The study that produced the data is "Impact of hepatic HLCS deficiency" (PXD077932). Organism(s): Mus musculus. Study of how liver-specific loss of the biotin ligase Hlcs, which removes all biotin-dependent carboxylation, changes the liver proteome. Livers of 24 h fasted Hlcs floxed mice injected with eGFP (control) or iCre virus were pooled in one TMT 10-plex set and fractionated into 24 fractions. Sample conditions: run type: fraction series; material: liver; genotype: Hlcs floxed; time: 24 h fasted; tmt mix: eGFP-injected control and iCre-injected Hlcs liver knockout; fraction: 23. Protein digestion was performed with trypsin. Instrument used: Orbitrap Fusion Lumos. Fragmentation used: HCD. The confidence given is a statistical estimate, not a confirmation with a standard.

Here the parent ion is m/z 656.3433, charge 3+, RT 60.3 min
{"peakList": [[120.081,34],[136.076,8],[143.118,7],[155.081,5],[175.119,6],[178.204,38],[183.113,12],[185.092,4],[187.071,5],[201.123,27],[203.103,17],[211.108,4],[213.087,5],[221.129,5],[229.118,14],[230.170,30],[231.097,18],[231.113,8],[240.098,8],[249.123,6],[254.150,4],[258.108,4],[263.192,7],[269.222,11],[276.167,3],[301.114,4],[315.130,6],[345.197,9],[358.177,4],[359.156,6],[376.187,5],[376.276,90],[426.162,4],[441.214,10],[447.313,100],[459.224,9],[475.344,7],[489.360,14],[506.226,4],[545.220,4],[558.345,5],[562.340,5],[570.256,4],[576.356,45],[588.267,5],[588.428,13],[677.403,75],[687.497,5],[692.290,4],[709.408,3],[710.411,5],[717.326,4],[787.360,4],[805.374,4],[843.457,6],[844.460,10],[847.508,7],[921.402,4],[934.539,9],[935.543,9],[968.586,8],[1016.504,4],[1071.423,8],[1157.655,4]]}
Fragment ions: 376.276 [y(1)], 447.313 [y(2)], 576.356 [y(3)], 677.403 [y(4)], 847.508 [y(6)], 934.539 [y(7)], 229.118 [b(2)], 376.187 [b(3)], 805.374 [b(7)], 558.345 [y(3)-H2O], 211.108 [b(2)-H2O], 358.177 [b(3)-H2O], 459.224 [b(4)-H2O], 588.267 [b(5)-H2O], 787.360 [b(7)-H2O], 201.123 [a(2)], 187.071 [int(AD)], 203.103 [int(TE-CO)], 213.087 [int(TE-H2O)], 221.129 [int(FT-CO)], 231.097 [int(TE)], 231.113 [int(FT-H2O)], 240.098 [int(EQ-H2O)], 249.123 [int(FT)], 258.108 [int(EQ)], 315.130 [int(QAD)], 359.156 [int(TEQ)], 506.226 [int(FTEQ)], 120.081 [immonium F], 230.170 [intact tag], 935.543 [y(7) iso1]
First choice: EVFTEQADLSGITEAK[+229.1629]
Assignment confidence: firm
Close rivals: none in contention
Modifications: a TMT 6/10/11-plex tag on K16; Chemical formula: C83[13C]4H140N19[15N]O31; Mass error: -0.9 ppm; Matched intensity: 70%; Backbone bonds with an ion: 9 of 15; Protein: Serine (or cysteine) peptidase inhibitor, clade A, member 3K (Serpina3k, A0A0R4J0I1); Location: 335-350; Taxon: Mus musculus; Measured neutral mass: 1966.008 Da; Residues the ladder does not order: E1-V2, T4-A7, D8-L9, G11-I12